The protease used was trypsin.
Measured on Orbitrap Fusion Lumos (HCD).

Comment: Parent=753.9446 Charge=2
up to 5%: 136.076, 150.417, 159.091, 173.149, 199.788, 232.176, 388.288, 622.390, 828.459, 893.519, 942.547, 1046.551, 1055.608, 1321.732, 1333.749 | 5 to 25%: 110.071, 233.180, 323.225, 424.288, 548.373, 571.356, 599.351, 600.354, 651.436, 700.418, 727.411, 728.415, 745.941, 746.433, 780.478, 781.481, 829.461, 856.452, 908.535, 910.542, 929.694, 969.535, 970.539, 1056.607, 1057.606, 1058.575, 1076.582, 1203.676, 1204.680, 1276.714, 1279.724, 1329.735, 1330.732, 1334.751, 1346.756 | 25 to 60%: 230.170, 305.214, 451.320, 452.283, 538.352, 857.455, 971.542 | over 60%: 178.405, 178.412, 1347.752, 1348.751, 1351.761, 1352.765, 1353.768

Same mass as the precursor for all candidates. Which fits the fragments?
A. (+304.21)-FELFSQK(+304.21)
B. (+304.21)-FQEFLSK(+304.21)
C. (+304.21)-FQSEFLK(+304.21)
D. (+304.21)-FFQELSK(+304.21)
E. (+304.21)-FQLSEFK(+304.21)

The answer is D. Matches (b and y ions) = 3 for A, 7 for B, 3 for C, 11 for D and 3 for E.

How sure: secure
Assigned peaks: tag ion 305.21, a1 424.29, y1 451.32, b1 452.28, y2 538.35, a2 571.36, b2 599.35, y3 651.44, b3 727.41, y4 780.48, a4 828.46, b4 856.45, y5 908.54, b5 969.54, y6 1055.61